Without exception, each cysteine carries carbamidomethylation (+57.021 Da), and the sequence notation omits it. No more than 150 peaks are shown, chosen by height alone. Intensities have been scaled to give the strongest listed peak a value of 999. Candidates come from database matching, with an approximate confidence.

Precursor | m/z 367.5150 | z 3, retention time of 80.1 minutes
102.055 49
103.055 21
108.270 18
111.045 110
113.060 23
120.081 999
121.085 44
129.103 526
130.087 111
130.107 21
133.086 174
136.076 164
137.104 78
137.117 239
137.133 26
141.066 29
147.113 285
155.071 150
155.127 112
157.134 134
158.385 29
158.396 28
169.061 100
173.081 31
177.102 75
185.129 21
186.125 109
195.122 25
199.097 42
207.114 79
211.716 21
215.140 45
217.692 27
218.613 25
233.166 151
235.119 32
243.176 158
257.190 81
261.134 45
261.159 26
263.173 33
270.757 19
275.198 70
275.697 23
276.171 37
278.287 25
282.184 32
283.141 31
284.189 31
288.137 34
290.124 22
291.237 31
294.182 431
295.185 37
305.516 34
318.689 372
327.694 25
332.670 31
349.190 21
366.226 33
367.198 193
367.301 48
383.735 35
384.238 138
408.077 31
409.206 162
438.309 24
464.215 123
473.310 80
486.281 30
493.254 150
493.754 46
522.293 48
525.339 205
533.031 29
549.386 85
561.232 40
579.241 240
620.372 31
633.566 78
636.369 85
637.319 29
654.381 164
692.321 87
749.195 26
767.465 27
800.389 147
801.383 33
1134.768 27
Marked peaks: no ion series assigned
Candidates, best first: unknown

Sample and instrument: Source organism: Homo sapiens. Digestion enzyme: trypsin. Fragmentation by HCD.